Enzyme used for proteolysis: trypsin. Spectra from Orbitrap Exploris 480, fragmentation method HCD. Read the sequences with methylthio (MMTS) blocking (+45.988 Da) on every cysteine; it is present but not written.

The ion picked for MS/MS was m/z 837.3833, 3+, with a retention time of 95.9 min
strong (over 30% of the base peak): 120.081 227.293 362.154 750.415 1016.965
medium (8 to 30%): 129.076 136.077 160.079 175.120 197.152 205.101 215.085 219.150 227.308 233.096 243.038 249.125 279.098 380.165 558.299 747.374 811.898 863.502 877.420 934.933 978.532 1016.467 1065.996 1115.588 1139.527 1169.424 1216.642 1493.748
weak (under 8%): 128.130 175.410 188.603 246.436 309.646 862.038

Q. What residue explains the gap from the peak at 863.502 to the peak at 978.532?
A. Subtraction gives 115.030, which matches the residue mass of aspartate (D) (115.027).

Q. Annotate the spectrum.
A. y1 (175.12); y6 (750.42); y7 (863.50); y8 (978.53); y9 (1115.59); y9^2 (558.30); y10 (1216.64); y13 (1493.75); y13^2 (747.37); y14^2 (811.90); y15^2 (877.42); y16^2 (934.93); y17^2 (1016.47); y18^2 (1066.00); y19^2 (1139.53); b2 (233.10); b3 (380.17); b2-H2O (215.09); b3-H2O (362.15); a2 (205.10); internal-TF (249.13); internal-YD (279.10); imm F (120.08); imm Y (136.08); y17^2 iso1 (1016.97)

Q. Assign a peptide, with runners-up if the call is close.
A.
- MTFVYDMEGGYTHDIPTTLYR, 99%